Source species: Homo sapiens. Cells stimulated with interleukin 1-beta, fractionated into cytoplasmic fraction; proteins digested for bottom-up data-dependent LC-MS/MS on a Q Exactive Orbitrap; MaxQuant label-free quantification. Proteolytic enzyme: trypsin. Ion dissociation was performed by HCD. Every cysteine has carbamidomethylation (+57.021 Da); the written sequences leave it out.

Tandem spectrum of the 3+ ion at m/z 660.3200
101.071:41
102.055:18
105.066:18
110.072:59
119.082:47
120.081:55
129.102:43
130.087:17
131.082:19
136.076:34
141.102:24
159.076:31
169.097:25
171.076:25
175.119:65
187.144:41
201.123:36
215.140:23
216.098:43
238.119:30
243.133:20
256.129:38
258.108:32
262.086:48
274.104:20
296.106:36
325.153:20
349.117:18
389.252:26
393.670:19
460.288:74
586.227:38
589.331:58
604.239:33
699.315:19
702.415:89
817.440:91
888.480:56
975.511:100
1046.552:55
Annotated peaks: y1 = 175.119 | y3 = 389.252 | y4 = 460.288 | y5 = 589.331 | y6 = 702.415 | y7 = 817.440 | y8 = 888.480 | y9 = 975.511 | y10 = 1046.552 | b2 = 262.086 | b3 = 349.117 | b6 = 604.239 | b6-H2O = 586.227 | b7-H2O = 699.315 | int(AS-CO) = 131.082 | int(PA-CO) = 141.102 | int(AS) = 159.076 | int(PA) = 169.097 | int(TL-CO) = 187.144 | int(SL) = 201.123 | int(TL) = 215.140 | int(SPA-H2O) = 238.119 | int(LE) = 243.133 | int(SPA) = 256.129 | int(SAD) = 274.104 | imm E = 102.055
Top hit: TCSPASLSQ(deam)ASADLEATLR
Probability correct: 0.50
Next best: TCSPASLSQASADLEATLR isolated at M+1 (0.45)
A deamidated peptide is hard to tell from a heavier isotope of the unmodified one.
Protein: E3 ubiquitin/ISG15 ligase TRIM25 (TRIM25, Q14258); Species: Homo sapiens